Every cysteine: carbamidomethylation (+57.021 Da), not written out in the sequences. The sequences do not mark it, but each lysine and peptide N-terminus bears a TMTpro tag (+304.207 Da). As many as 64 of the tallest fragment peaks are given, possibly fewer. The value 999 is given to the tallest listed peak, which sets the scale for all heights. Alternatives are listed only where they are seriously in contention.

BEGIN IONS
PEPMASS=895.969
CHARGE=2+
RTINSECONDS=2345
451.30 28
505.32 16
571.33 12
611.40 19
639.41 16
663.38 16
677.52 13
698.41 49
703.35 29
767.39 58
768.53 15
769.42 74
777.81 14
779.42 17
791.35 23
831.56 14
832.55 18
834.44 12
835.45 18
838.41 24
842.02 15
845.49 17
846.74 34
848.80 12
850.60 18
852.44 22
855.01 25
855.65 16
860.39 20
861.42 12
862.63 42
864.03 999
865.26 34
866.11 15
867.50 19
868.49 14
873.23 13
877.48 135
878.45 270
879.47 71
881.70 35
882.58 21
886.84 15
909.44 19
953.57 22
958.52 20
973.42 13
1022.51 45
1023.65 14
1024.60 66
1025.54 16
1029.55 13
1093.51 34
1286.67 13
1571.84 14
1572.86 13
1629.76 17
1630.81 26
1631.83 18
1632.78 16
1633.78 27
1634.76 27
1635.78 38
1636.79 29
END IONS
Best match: AEM[Oxidation]DAAIASCK, confident
Modifications: oxidation on M3; Elemental formula: C62[13C]14H129N15[15N]4O25S2; Bonds covered: 7 of 10; Measured neutral mass: 1789.923 Da
Assigned peaks: 451.30 -> y1 | 611.40 -> y2 | 698.41 -> y3 | 767.39 -> b4 | 768.53 -> b4 13C | 769.42 -> y4 | 838.41 -> b5 | 909.44 -> b6 | 953.57 -> y6 | 1022.51 -> b7 | 1023.65 -> b7 13C | 1024.60 -> y7 | 1025.54 -> y7 13C | 1093.51 -> b8

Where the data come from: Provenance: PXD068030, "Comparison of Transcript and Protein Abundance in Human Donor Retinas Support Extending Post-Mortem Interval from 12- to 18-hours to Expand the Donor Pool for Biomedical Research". The specimen is from Homo sapiens. Sample details: material: retina (macular punch inferior to fovea); mixed in multiplex: post-mortem interval 12 h and 18 h, 7 donors; fraction: high pH fraction 21% acetonitrile. enzyme=trypsin. Peptides were fragmented with CID and the spectra were recorded on Orbitrap Eclipse. Fragment masses are of low resolution, good to about 0.5 m/z.